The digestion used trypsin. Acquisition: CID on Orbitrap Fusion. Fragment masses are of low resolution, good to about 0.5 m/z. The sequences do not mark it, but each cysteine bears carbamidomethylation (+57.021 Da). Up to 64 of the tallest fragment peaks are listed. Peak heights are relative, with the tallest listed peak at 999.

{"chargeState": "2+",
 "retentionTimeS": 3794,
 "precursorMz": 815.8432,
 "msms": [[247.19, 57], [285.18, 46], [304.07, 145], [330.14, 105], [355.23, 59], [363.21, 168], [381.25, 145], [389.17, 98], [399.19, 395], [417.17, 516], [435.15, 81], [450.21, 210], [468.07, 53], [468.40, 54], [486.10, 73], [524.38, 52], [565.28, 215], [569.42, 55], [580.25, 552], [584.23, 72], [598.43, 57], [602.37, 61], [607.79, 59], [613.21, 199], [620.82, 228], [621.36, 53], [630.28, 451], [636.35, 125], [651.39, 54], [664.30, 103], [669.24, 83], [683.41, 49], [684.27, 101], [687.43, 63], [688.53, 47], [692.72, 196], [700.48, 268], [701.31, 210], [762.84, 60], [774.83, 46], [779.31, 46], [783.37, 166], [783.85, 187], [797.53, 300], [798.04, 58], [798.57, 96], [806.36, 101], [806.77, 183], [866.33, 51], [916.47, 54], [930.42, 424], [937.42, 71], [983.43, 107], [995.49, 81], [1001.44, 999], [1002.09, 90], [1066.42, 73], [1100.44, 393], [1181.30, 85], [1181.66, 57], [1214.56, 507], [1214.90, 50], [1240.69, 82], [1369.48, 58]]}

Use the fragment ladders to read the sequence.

Precursor m/z 815.8432, charge 2+, neutral mass 1629.672 Da.

The y series is read from the C-terminus and starts from water plus a proton (19.018):
y 363.21: +344.19 = an unresolved gap
y 450.21: +87.00 = S
y 565.28: +115.07 = D
y 636.35: +71.07 = A
y 783.37: +147.02 = a gap consistent with F, or M(+15.99)
y 930.42: +147.05 = a gap consistent with F, or M(+15.99)
y 1001.44: +71.02 = A
y 1100.44: +99.00 = V
y 1214.56: +114.12 = N
Remainder from the last y ion to MH+: 416.12 = an unresolved gap

The b ladder begins at 1.007 (a proton) and is read from the N-terminus:
b2 247.19: +246.18 = possibly D + M, or F + V, or M(+15.99) + V (order not shown)
b3 304.07: +56.88 = G
b4 417.17: +113.10 = L/I
b6 630.28: +213.11 = possibly G + R, or N + V (order not shown)
b 995.49: +365.21 = an unresolved gap
b 1066.42: +70.93 = A
b 1181.66: +115.24 = D
b 1369.48: +187.82 = possibly G + M, or S + T (order not shown)
Final b -> MH+ less water: 243.19 = possibly D + K/Q, or E + N, or G + W, or R + S (order not shown)

Across the two ladders, b 1369.48 to the complement of y 363.21: 101.00 = T

Combined: <246.18>GLNVA<147.05><147.02>ADST<243.19>. These steps give only the mass of each gap. Read L as L or I.

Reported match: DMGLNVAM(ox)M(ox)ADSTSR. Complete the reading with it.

DM weighs 246.067, for the gap of 246.18.
M(ox) weighs 147.035, for the gap of 147.05.
M(ox) weighs 147.035, for the gap of 147.02.
SR weighs 243.133, for the gap of 243.19.
Its calculated mass is 1629.680 Da, and the precursor gives 1629.672.

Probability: 0.99
Assigned peaks: y9 = 1001.44, b4 = 417.17, y11 = 1214.56, b6 = 630.28, y8 = 930.42, b4-H2O = 399.19, y10 = 1100.44, y5 = 565.28, y4 = 450.21, b6-NH3 = 613.21, y13++ = 692.72, parent-H2O++ = 806.77, y3 = 363.21, y7 = 783.37, b3 = 304.07, y6 = 636.35, y9-H2O = 983.43, y12++ = 664.30, b7-NH3 = 684.27, a4 = 389.17, b9 = 995.49, b10 = 1066.42, a6 = 602.37, y11++ = 607.79, b13 = 1369.48, b11 = 1181.66, b2 = 247.19, b7-H2O = 683.41